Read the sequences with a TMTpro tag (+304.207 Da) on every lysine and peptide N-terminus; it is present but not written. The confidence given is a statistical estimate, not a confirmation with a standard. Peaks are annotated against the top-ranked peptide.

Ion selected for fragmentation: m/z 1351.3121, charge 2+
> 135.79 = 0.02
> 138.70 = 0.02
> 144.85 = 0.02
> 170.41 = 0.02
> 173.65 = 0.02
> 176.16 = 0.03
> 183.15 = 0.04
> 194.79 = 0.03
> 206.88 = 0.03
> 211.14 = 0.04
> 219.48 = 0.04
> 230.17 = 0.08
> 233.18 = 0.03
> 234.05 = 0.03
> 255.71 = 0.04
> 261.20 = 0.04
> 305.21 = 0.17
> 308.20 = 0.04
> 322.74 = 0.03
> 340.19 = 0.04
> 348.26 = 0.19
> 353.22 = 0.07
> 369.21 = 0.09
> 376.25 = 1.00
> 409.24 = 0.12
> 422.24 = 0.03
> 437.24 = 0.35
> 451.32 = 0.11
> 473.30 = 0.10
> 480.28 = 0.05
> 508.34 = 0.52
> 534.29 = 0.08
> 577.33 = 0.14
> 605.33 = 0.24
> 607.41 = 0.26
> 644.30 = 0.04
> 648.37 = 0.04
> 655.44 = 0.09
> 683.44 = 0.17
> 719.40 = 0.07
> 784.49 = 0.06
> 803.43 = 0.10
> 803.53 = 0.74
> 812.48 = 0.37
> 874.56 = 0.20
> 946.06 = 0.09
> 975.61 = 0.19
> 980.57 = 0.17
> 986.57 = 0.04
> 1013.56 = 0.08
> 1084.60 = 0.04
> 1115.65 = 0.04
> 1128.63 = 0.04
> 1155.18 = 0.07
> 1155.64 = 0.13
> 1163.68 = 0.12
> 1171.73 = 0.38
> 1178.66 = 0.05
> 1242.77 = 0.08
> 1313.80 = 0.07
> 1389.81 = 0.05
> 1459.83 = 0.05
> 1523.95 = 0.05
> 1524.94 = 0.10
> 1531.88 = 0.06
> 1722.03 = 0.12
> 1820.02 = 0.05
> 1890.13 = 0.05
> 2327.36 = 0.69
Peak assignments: {"376.25": "b1", "803.53": "y5", "508.34": "y2", "1171.73": "y9", "812.48": "b5", "437.24": "PPIE internal", "607.41": "y3", "605.33": "PPIEPA internal", "874.56": "y6", "348.26": "a1", "975.61": "y7", "683.44": "b4", "980.57": "b7", "305.21": "intact tag", "577.33": "PAPTPI internal", "1163.68": "y21^2", "409.24": "PTPI internal", "1722.03": "y15", "451.32": "y1", "473.30": "b2", "369.21": "APVT internal", "655.44": "a4", "1242.77": "y10", "534.29": "PPIEP internal", "1313.80": "y11", "353.22": "PIAA internal", "784.49": "a5", "1178.66": "b9", "480.28": "PTPIA internal", "1523.95": "y13", "1459.83": "b12", "1890.13": "y17", "211.14": "PI internal", "308.20": "PPI internal", "183.15": "PI-CO internal", "340.19": "PIE internal"}
Proposed peptide: APPIEPAPTPIAAPVTAPVVGK - very strong, 99%
Modified residues: only the fixed ones
Elemental formula: C114[13C]14H211N25[15N]4O33
Error: +0.8 ppm
Bonds covered: 15 of 21
Protein's organism: Mus musculus
Measured neutral mass: 2700.610 Da

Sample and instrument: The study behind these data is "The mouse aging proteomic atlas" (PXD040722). The sample analysed here came from Mus musculus. Digested with trypsin. Instrument = Orbitrap Fusion Lumos.